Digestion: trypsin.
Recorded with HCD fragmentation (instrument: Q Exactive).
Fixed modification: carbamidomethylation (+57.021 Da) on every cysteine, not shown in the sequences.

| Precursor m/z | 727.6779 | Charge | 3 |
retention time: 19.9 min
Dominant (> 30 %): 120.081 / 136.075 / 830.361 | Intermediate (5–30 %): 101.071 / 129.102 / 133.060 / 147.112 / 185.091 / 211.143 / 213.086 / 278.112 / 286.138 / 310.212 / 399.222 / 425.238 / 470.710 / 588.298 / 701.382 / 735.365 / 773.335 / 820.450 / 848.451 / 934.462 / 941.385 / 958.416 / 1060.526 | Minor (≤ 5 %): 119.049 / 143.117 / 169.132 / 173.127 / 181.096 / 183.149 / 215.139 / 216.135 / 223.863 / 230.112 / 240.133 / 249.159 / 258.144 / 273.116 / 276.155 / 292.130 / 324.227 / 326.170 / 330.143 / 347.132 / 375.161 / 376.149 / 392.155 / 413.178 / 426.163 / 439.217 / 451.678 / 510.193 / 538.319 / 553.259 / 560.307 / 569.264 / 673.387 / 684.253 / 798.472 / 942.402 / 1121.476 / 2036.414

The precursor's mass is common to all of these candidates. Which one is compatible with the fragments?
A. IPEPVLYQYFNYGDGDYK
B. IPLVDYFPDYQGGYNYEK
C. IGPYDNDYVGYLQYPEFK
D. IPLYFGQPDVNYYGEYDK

Best fit: B

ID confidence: 99%
Fragment assignments:
imm(Q): 101.071
imm(F): 120.081
y1-H2O+: 129.102
imm(Y): 136.075
y1+: 147.112
a2+: 183.149
int. PD-CO: 185.091
b2+: 211.143
int. PD: 213.086
y2-H2O+: 258.144
y2+: 276.155
int. YN: 278.112
int. PLV: 310.212
b3+: 324.227
int. PDY: 376.149
int. GGYN: 392.155
int. PLVD: 425.238
int. DYF: 426.163
y3+: 439.217
y8-H2O++: 470.710
b5+: 538.319
y4+: 553.259
int. PLVDY: 588.298
a6+: 673.387
b6+: 701.382
int. PLVDYF: 735.365
y6+: 773.335
a7+: 820.450
y7+: 830.361
b7+: 848.451
y8-NH3+: 941.385
y8+: 958.416
b9+: 1060.526
y9+: 1121.476